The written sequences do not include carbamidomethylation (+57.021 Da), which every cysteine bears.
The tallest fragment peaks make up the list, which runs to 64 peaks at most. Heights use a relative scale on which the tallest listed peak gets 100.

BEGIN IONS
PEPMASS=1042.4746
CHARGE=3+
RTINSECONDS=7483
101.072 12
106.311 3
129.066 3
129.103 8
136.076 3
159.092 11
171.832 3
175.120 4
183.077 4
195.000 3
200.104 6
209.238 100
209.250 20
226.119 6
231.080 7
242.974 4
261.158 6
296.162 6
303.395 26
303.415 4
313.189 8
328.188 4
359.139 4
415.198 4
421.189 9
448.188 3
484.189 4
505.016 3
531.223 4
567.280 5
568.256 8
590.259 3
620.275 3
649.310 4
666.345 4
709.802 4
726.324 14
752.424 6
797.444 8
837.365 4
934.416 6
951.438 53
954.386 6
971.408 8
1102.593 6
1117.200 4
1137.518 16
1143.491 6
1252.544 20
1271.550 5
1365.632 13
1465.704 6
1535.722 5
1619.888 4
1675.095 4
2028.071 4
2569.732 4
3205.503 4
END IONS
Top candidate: QAIDDDANQTAQM[Oxidation]TAAVLDWPQGTFCNK - high, 99%
Mods: oxidation on M13
Molecular formula: C131H201N37O48S2
Intensity explained: 49%
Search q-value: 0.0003
Taxon: Drosophila melanogaster
Annotated peaks: y2 = 261.16 | y3 = 421.19 | y4 = 568.26 | y6 = 726.32 | y8 = 951.44 | y9 = 1137.52 | y10 = 1252.54 | y11 = 1365.63 | y13 = 1535.72 | b2 = 200.10 | b3 = 313.19 | b9 = 971.41 | b11 = 1143.49 | b12 = 1271.55 | y1-H2O = 129.10 | y7-NH3 = 837.37 | y8-NH3 = 934.42 | b2-NH3 = 183.08 | b3-NH3 = 296.16 | b9-NH3 = 954.39 | a1 = 101.07 | int(PQ) = 226.12 | int(VLD) = 328.19 | int(LDW) = 415.20 | int(TAQM[Oxidation]) = 448.19 | Imm-W = 159.09

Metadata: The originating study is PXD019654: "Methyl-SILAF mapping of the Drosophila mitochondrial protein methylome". The specimen is from Drosophila melanogaster. enzyme=trypsin. The spectra were recorded with HCD fragmentation.